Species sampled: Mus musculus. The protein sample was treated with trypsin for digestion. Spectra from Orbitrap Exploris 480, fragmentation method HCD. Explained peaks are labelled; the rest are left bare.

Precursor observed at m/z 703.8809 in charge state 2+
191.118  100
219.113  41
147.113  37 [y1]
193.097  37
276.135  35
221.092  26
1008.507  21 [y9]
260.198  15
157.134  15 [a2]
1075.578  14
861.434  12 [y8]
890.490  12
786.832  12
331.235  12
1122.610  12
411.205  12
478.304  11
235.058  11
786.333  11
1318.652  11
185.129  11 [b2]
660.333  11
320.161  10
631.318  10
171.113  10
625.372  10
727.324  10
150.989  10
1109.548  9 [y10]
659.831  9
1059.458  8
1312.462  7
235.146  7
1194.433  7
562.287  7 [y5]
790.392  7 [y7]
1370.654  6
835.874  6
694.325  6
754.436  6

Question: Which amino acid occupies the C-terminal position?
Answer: Lysine, written K.

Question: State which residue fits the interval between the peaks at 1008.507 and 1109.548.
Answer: A difference of 101.041 is observed; it matches threonine (T), residue mass 101.048.

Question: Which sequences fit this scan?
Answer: AILTFALDSAEQK
Probability: 99%

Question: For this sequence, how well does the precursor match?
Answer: Theoretical m/z = 703.8799, thus error = +1.4 ppm.

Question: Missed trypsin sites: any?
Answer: The peptide contains none.